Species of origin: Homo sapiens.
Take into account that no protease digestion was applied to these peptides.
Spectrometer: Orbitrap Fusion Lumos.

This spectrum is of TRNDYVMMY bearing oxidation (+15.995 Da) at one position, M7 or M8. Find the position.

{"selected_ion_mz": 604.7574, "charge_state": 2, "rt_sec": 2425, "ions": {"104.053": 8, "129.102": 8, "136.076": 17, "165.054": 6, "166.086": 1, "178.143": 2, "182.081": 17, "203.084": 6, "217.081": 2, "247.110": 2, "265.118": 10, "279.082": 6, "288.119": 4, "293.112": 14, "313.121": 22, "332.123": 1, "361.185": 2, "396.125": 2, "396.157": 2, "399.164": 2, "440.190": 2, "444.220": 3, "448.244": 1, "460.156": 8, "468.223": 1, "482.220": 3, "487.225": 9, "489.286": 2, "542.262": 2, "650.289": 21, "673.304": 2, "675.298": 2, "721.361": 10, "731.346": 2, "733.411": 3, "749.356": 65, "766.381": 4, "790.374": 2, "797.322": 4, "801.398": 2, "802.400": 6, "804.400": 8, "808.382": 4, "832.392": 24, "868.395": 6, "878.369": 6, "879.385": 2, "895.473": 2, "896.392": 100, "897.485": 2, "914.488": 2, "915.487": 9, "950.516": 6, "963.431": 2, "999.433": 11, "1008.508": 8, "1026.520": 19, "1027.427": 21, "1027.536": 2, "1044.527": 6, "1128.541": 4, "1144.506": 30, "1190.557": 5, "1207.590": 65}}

M7 is the modified position, so the peptide reads TRNDYVM[Oxidation]MY. Checked against y2 at 313.121 and b7 at 896.392: M7 fits, no fit for M8.

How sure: almost certain
Annotation:
104.053  Imm-M
136.076  Imm-Y
182.081  y1
247.110  int VM[Oxidation]
279.082  int M[Oxidation]M
313.121  y2
396.157  y3-CH4SO
440.190  b7-NH3++
460.156  y3
487.225  b4
650.289  b5
721.361  a6
731.346  b6-H2O
749.356  b6
832.392  b7-CH4SO
868.395  a7
896.392  b7
963.431  b8-CH4SO
999.433  a8
1027.427  b8